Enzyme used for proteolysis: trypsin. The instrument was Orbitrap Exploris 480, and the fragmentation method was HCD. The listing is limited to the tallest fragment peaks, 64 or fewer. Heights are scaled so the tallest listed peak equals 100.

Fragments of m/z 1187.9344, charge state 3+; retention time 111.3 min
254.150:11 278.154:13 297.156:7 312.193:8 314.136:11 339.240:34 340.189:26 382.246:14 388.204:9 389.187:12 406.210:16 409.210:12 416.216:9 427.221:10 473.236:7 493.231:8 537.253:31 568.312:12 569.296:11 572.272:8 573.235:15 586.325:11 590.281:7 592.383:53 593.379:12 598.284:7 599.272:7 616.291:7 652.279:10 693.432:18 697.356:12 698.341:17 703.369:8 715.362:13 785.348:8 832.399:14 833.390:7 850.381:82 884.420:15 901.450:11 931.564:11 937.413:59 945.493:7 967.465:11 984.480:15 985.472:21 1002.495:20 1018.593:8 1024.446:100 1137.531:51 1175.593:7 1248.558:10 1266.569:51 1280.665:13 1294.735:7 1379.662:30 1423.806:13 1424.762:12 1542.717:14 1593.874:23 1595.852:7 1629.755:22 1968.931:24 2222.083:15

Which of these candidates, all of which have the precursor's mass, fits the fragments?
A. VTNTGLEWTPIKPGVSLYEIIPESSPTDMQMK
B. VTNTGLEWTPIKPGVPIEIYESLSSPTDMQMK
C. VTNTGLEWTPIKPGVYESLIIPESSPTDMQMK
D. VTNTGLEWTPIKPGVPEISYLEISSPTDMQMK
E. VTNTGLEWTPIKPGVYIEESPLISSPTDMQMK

Result: D, VTNTGLEWTPIKPGVPEISYLEISSPTDMQMK. Matching b and y ions: 18 for A, 20 for B, 18 for C, 23 for D and 19 for E.

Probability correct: 99%
Fragment ions:
254.150	internal PGV
278.154	y2
297.156	b3-18
312.193	internal TPI
314.136	internal PTD
339.240	internal PIK
340.189	internal PEI
382.246	internal KPGV
388.204	y3-18
389.187	y3-17
406.210	y3
416.216	b4
427.221	internal PEIS
473.236	b5
493.231	internal EISY
537.253	y4
568.312	b6-18
569.296	b6-17
573.235	internal PTDMQ
586.325	b6
590.281	internal PEISY
592.383	internal PIKPGV
652.279	y5
697.356	b7-18
698.341	b7-17
703.369	internal PEISYL
715.362	b7
850.381	y7
884.420	b8-17
901.450	b8
937.413	y8
984.480	b9-18
985.472	b9-17
1002.495	b9
1024.446	y9
1137.531	y10
1175.593	y21^2+
1248.558	y11-18
1266.569	y11
1280.665	y23^2+
1379.662	y12
1542.717	y13
1593.874	b15
1629.755	y14
1968.931	y17
2222.083	y20